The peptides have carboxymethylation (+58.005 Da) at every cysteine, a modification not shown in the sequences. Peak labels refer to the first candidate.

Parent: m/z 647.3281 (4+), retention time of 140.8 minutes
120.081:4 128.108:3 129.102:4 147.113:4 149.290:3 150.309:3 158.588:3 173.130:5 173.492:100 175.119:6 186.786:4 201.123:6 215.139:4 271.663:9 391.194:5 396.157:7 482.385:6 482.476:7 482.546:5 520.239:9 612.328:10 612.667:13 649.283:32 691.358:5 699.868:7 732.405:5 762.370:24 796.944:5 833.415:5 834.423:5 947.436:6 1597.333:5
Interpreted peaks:
| m/z | ion |
|---|---|
| 175.119 | y1 |
| 391.194 | y3 |
| 520.239 | y4 |
| 649.283 | y5 |
| 762.370 | y6 |
| 833.415 | y7 |
| 947.436 | y8 |
| 201.123 | b2 |
| 699.868 | b12++ |
| 691.358 | b12-NH3++ |
| 173.130 | a2 |
| 834.423 | y7 13C |
Leading candidate: VTEEEINVLKQDLQNALEESER (0.90)
Elemental formula: C108H180N30O43
Precursor error: +0.5 ppm
Backbone bonds with an ion: 9 of 21
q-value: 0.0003
Measured neutral mass: 2585.283 Da

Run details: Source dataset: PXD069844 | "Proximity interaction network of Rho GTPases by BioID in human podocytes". The origin of the sample is Homo sapiens. Recorded for this sample: material: immortalized podocytes, streptavidin pulldown; treatment: BioID bait Cdc42; genotype: wild type. Enzyme: trypsin. Data were collected on Orbitrap Fusion.